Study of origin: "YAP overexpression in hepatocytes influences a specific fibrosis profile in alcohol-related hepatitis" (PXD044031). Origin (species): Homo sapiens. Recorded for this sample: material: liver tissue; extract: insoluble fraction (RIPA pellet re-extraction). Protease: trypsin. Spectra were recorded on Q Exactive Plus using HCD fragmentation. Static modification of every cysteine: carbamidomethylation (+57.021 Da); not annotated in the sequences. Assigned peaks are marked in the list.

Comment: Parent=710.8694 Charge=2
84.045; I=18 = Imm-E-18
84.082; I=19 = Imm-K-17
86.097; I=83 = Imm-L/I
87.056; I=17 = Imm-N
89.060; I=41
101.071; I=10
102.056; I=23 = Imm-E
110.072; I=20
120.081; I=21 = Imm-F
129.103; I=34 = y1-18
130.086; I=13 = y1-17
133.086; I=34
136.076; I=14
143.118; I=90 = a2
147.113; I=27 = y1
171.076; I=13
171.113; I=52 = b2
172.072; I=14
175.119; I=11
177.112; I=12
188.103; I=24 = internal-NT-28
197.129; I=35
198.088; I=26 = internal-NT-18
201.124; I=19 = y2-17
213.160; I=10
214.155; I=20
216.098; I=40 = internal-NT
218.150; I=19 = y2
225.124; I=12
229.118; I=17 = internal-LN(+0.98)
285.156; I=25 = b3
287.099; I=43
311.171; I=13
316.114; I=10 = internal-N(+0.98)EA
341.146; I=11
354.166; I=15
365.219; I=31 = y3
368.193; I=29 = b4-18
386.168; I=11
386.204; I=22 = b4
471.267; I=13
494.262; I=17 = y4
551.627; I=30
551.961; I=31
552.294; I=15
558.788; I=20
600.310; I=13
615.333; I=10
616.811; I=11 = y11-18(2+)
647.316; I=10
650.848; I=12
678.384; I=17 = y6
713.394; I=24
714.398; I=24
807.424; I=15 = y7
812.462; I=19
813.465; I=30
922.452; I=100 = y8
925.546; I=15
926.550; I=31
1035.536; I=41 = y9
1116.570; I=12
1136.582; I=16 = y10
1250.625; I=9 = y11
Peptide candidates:
* AVNTLN(+0.98)EALEFAK (99%)
Modified residues: deamidation on N6
Chemical formula: C63H101N15O22
Monoisotopic mass: 1419.7246 Da
Bonds covered: 10 of 12
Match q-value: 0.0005
Protein match: Carbamoyl-phosphate synthase [ammonia], mitochondrial (CPS1, P31327)
Taxon: Homo sapiens
Residues the ladder does not order: A1-V2, A8-L9